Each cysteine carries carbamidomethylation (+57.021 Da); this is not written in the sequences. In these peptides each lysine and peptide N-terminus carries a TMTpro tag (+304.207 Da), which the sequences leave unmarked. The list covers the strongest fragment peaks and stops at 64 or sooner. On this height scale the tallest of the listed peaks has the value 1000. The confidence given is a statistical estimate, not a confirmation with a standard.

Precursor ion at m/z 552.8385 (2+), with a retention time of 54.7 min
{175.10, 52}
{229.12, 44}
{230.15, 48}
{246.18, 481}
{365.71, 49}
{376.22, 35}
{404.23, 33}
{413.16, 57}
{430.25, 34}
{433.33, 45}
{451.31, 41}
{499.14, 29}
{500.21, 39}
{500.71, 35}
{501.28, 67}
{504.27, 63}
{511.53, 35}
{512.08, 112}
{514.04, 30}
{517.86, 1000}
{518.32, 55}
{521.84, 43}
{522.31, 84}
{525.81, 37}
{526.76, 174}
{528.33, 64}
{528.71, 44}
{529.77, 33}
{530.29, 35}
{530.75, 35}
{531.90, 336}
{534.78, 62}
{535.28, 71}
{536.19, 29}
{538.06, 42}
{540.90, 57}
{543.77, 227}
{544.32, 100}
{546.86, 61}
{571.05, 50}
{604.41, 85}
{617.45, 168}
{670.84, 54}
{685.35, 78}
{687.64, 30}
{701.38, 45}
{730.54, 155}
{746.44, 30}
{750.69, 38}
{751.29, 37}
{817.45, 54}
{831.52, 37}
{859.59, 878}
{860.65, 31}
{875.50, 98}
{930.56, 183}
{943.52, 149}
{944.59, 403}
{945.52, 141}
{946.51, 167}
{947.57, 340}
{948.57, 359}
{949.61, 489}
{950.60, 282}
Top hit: GELAALAR
Probability: 0.60
Other candidates: GAAIIEAR, 0.15; DAALALAR, 0.05; other, 0.20
More than one peptide fits the precursor and some of the fragments.
Measured neutral mass: 1103.662 Da
Interpreted peaks, taking the likeliest candidate:
- y(1), 175.10
- y(2)-NH3, 229.12
- y(2), 246.18
- y(4), 430.25
- y(5), 501.28
- parent-H2O^2, 543.77
- b(3), 604.41
- b(5), 746.44
- a(6), 831.52
- b(6), 859.59
- b(6) M+1, 860.65
- b(7), 930.56

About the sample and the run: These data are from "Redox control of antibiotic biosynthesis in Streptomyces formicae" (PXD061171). The analysed material came from Streptomyces formicae. The sample: material: whole-cell biomass; medium: SFM agar; time: 5 days growth. The digestion used trypsin. Recorded with CID fragmentation (instrument: Orbitrap Eclipse). Fragment m/z values are accurate only to about 0.5.